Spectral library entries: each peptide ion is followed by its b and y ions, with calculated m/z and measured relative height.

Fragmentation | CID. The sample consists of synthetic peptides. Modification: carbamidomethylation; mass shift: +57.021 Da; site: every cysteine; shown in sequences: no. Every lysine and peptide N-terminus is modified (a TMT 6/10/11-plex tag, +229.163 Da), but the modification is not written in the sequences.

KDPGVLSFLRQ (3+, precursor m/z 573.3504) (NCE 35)
Masse 294.218, Int. 3 (b1 2+) / Masse 303.178, Int. 2 (y2)
Masse 351.731, Int. 100 (b2 2+) / Masse 428.768, Int. 2 (b4 2+)
Masse 478.302, Int. 3 (b5 2+) / Masse 534.845, Int. 1 (b6 2+)
Masse 578.361, Int. 2 (b7 2+) / Masse 650.362, Int. 2 (y5)
Masse 651.895, Int. 3 (b8 2+) / Masse 702.455, Int. 2 (b2)
Masse 708.437, Int. 3 (b9 2+) / Masse 763.446, Int. 3 (y6)
Masse 1016.589, Int. 29 (y9)

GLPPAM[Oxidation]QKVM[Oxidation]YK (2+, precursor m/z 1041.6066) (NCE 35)
Masse 376.276, Int. 9 (y1) / Masse 400.276, Int. 29 (b2)
Masse 539.339, Int. 3 (y2) / Masse 665.418, Int. 6 (b5)
Masse 686.374, Int. 6 (y3) / Masse 698.923, Int. 3 (b9 2+)
Masse 785.443, Int. 3 (y4) / Masse 812.454, Int. 6 (b6)
Masse 841.972, Int. 100 (y10 2+) / Masse 853.972, Int. 6 (b11 2+)
Masse 898.514, Int. 9 (y11 2+) / Masse 1142.701, Int. 3 (y5)
Masse 1297.770, Int. 6 (b8) / Masse 1396.839, Int. 6 (b9)
Masse 1682.937, Int. 18 (y10)

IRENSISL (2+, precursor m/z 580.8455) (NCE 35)
Masse 219.134, Int. 16 (y2) / Masse 343.254, Int. 4 (b1)
Masse 371.724, Int. 9 (b4 2+) / Masse 415.240, Int. 40 (b5 2+)
Masse 419.250, Int. 2 (y4) / Masse 471.782, Int. 47 (b6 2+)
Masse 499.355, Int. 5 (b2) / Masse 515.298, Int. 100 (b7 2+)
Masse 533.293, Int. 1 (y5) / Masse 628.398, Int. 5 (b3)
Masse 662.336, Int. 2 (y6) / Masse 742.441, Int. 4 (b4)
Masse 818.437, Int. 7 (y7) / Masse 829.473, Int. 10 (b5)
Masse 942.557, Int. 29 (b6) / Masse 1029.589, Int. 4 (b7)

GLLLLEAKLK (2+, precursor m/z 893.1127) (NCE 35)
Masse 287.192, Int. 12 (b1) / Masse 376.276, Int. 35 (y1)
Masse 400.276, Int. 53 (b2) / Masse 489.360, Int. 32 (y2)
Masse 513.360, Int. 90 (b3) / Masse 523.852, Int. 5 (y5 2+)
Masse 580.394, Int. 7 (y6 2+) / Masse 626.444, Int. 100 (b4)
Masse 636.936, Int. 12 (y7 2+) / Masse 648.936, Int. 26 (b8 2+)
Masse 693.478, Int. 12 (y8 2+) / Masse 705.478, Int. 33 (b9 2+)
Masse 739.528, Int. 64 (b5) / Masse 750.020, Int. 10 (y9 2+)
Masse 846.618, Int. 51 (y3) / Masse 868.570, Int. 83 (b6)
Masse 917.655, Int. 94 (y4) / Masse 939.608, Int. 25 (b7)
Masse 1046.697, Int. 84 (y5) / Masse 1159.781, Int. 93 (y6)
Masse 1272.865, Int. 55 (y7) / Masse 1296.865, Int. 39 (b8)
Masse 1385.950, Int. 23 (y8) / Masse 1409.950, Int. 28 (b9)
Masse 1499.034, Int. 5 (y9)

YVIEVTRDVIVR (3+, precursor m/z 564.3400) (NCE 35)
Masse 175.119, Int. 15 (y1) / Masse 274.187, Int. 3 (y2)
Masse 379.238, Int. 2 (y6 2+) / Masse 387.271, Int. 5 (y3)
Masse 393.234, Int. 7 (b1) / Masse 429.761, Int. 5 (y7 2+)
Masse 479.296, Int. 100 (y8 2+) / Masse 486.340, Int. 32 (y4)
Masse 492.302, Int. 15 (b2) / Masse 543.817, Int. 16 (y9 2+)
Masse 545.827, Int. 23 (b7 2+) / Masse 600.359, Int. 4 (y10 2+)
Masse 601.367, Int. 19 (y5) / Masse 603.340, Int. 38 (b8 2+)
Masse 605.386, Int. 16 (b3) / Masse 649.893, Int. 13 (y11 2+)
Masse 652.874, Int. 35 (b9 2+) / Masse 709.416, Int. 57 (b10 2+)
Masse 734.429, Int. 55 (b4) / Masse 758.950, Int. 55 (b11 2+)
Masse 833.497, Int. 9 (b5) / Masse 934.545, Int. 3 (b6)
Masse 1417.825, Int. 1 (b10)

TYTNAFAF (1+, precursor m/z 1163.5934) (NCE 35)
Masse 331.218, Int. 1 (b1) / Masse 494.281, Int. 9 (b2)
Masse 595.329, Int. 11 (b3) / Masse 709.372, Int. 39 (b4)
Masse 780.409, Int. 67 (b5) / Masse 927.477, Int. 100 (b6)
Masse 998.514, Int. 87 (b7)

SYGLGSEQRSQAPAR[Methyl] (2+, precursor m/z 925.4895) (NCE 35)
Masse 317.202, Int. 29 (b1) / Masse 357.224, Int. 16 (y3)
Masse 428.262, Int. 16 (y4) / Masse 464.260, Int. 23 (y8 2+)
Masse 480.266, Int. 45 (b2) / Masse 537.287, Int. 73 (b3)
Masse 556.320, Int. 13 (y5) / Masse 572.297, Int. 6 (y10 2+)
Masse 600.808, Int. 9 (y11 2+) / Masse 604.317, Int. 11 (b9 2+)
Masse 643.352, Int. 53 (y6) / Masse 647.833, Int. 6 (b10 2+)
Masse 650.371, Int. 100 (b4) / Masse 657.350, Int. 9 (y12 2+)
Masse 685.860, Int. 28 (y13 2+) / Masse 707.393, Int. 59 (b5)
Masse 711.862, Int. 44 (b11 2+) / Masse 747.381, Int. 52 (b12 2+)
Masse 767.392, Int. 64 (y14 2+) / Masse 794.425, Int. 86 (b6)
Masse 795.907, Int. 42 (b13 2+) / Masse 799.453, Int. 8 (y7)
Masse 831.426, Int. 100 (b14 2+) / Masse 927.512, Int. 4 (y8)
Masse 1051.526, Int. 40 (b8) / Masse 1056.554, Int. 3 (y9)
Masse 1143.587, Int. 6 (y10) / Masse 1200.608, Int. 13 (y11)
Masse 1207.627, Int. 28 (b9) / Masse 1294.659, Int. 11 (b10)
Masse 1313.692, Int. 2 (y12) / Masse 1370.714, Int. 3 (y13)
Masse 1422.718, Int. 21 (b11) / Masse 1493.755, Int. 39 (b12)
Masse 1533.777, Int. 2 (y14) / Masse 1590.807, Int. 11 (b13)
Masse 1661.844, Int. 38 (b14)

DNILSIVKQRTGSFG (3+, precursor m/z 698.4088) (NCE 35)
Masse 223.108, Int. 5 (y2) / Masse 310.140, Int. 2 (y3)
Masse 345.197, Int. 35 (b1) / Masse 367.161, Int. 1 (y4)
Masse 459.240, Int. 33 (b2) / Masse 468.209, Int. 6 (y5)
Masse 555.317, Int. 15 (y8 2+) / Masse 572.324, Int. 57 (b3)
Masse 604.851, Int. 23 (y9 2+) / Masse 624.310, Int. 77 (y6)
Masse 661.393, Int. 15 (y10 2+) / Masse 671.429, Int. 70 (b8 2+)
Masse 685.408, Int. 28 (b4) / Masse 704.909, Int. 22 (y11 2+)
Masse 735.458, Int. 54 (b9 2+) / Masse 752.369, Int. 24 (y7)
Masse 761.451, Int. 45 (y12 2+) / Masse 772.440, Int. 45 (b5)
Masse 813.509, Int. 11 (b10 2+) / Masse 817.993, Int. 17 (y13 2+)
Masse 864.033, Int. 2 (b11 2+) / Masse 875.015, Int. 100 (y14 2+)
Masse 885.524, Int. 26 (b6) / Masse 892.543, Int. 3 (b12 2+)
Masse 936.059, Int. 9 (b13 2+) / Masse 984.593, Int. 18 (b7)
Masse 1109.626, Int. 23 (y8) / Masse 1208.695, Int. 14 (y9)
Masse 1321.779, Int. 5 (y10) / Masse 1408.811, Int. 9 (y11)
Masse 1521.895, Int. 3 (y12) / Masse 1784.079, Int. 2 (b12)

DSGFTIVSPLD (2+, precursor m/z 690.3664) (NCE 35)
Masse 247.129, Int. 3 (y2) / Masse 344.182, Int. 46 (y3)
Masse 345.197, Int. 7 (b1) / Masse 431.214, Int. 71 (y4)
Masse 432.229, Int. 11 (b2) / Masse 530.282, Int. 16 (y5)
Masse 636.319, Int. 6 (b4) / Masse 643.366, Int. 5 (y6)
Masse 737.367, Int. 5 (b5) / Masse 744.414, Int. 4 (y7)
Masse 850.451, Int. 28 (b6) / Masse 948.504, Int. 3 (y9)
Masse 949.519, Int. 100 (b7) / Masse 1035.536, Int. 3 (y10)
Masse 1036.551, Int. 72 (b8)

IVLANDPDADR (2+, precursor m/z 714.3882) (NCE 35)
Masse 343.254, Int. 6 (b1) / Masse 361.183, Int. 17 (y3)
Masse 442.323, Int. 8 (b2) / Masse 555.407, Int. 8 (b3)
Masse 573.263, Int. 91 (y5) / Masse 626.444, Int. 5 (b4)
Masse 740.487, Int. 3 (b5) / Masse 802.333, Int. 2 (y7)
Masse 855.514, Int. 100 (b6) / Masse 873.370, Int. 4 (y8)
Masse 986.454, Int. 5 (y9) / Masse 1067.593, Int. 11 (b8)
Masse 1085.522, Int. 8 (y10) / Masse 1253.657, Int. 7 (b10)

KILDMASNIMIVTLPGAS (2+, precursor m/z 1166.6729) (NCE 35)
Masse 722.934, Int. 50 (b9 2+) / Masse 788.454, Int. 82 (b10 2+)
Masse 844.996, Int. 100 (b11 2+) / Masse 894.530, Int. 73 (b12 2+)
Masse 928.623, Int. 14 (b4) / Masse 945.054, Int. 68 (b13 2+)
Masse 1001.570, Int. 14 (y10) / Masse 1114.152, Int. 5 (b17 2+)
Masse 1130.701, Int. 5 (b6) / Masse 1444.860, Int. 9 (b9)
Masse 1575.900, Int. 5 (b10) / Masse 1688.984, Int. 14 (b11)
Masse 1788.053, Int. 14 (b12) / Masse 1889.100, Int. 5 (b13)

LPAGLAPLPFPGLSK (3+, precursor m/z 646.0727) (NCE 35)
Masse 365.737, Int. 46 (y5 2+) / Masse 376.276, Int. 19 (y1)
Masse 463.308, Int. 19 (y2) / Masse 487.797, Int. 74 (y7 2+)
Masse 568.366, Int. 4 (b4) / Masse 576.392, Int. 6 (y3)
Masse 592.866, Int. 100 (y9 2+) / Masse 628.384, Int. 8 (y10 2+)
Masse 633.413, Int. 6 (y4) / Masse 681.450, Int. 16 (b5)
Masse 730.466, Int. 34 (y5) / Masse 752.487, Int. 76 (b6)
Masse 877.534, Int. 2 (y6) / Masse 962.624, Int. 56 (b8)
Masse 974.587, Int. 40 (y7) / Masse 1184.724, Int. 3 (y9)
Masse 1206.745, Int. 13 (b10)

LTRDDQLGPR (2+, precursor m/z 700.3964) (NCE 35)
Masse 272.172, Int. 11 (y2) / Masse 329.193, Int. 2 (y3)
Masse 343.254, Int. 4 (b1) / Masse 415.732, Int. 7 (b5 2+)
Masse 442.277, Int. 4 (y4) / Masse 479.761, Int. 4 (b6 2+)
Masse 529.273, Int. 9 (y9 2+) / Masse 536.303, Int. 11 (b7 2+)
Masse 564.814, Int. 4 (b8 2+) / Masse 570.336, Int. 100 (y5)
Masse 600.403, Int. 18 (b3) / Masse 613.341, Int. 11 (b9 2+)
Masse 685.363, Int. 38 (y6) / Masse 715.430, Int. 42 (b4)
Masse 800.390, Int. 16 (y7) / Masse 830.457, Int. 98 (b5)
Masse 958.516, Int. 2 (b6) / Masse 1071.600, Int. 2 (b7)
Masse 1128.621, Int. 4 (b8) / Masse 1225.674, Int. 44 (b9)